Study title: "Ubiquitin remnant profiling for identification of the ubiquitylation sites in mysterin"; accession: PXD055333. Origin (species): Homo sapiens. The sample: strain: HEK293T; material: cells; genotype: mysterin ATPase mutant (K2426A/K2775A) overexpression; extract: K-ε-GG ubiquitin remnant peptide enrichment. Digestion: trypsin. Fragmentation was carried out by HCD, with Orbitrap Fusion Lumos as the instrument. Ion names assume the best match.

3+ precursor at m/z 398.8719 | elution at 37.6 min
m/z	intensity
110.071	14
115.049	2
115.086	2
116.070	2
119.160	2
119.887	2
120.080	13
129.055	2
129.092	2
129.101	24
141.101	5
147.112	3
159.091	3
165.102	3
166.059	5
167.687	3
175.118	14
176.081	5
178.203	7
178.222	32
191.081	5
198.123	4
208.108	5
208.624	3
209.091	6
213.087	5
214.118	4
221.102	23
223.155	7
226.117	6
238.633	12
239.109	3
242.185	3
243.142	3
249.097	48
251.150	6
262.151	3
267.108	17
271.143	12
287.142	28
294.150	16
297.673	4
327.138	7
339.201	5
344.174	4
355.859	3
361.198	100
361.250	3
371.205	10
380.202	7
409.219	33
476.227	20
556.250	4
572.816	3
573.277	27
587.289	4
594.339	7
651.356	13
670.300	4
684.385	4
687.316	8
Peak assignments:
- y1, 175.118
- y2, 361.198
- y3, 476.227
- y4, 573.277
- y4++, 287.142
- y5, 687.316
- y8+++, 355.859
- b2, 267.108
- y2-NH3, 344.174
- y4-NH3, 556.250
- y5-NH3, 670.300
- b2-H2O, 249.097
- int(PD), 213.087
- int(HI-CO), 223.155
- int(IK), 242.185
- int(KN), 243.142
- int(HI), 251.150
- immonium H, 110.071
- immonium W, 159.091
Rank 1: EHIKNPDWR
Estimated probability: 99%
Chemical formula: C53H79N17O15; Error: -0.2 ppm; Explained intensity: 50%; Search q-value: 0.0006; Protein: Importin subunit beta-1 (KPNB1, Q14974); Species: Homo sapiens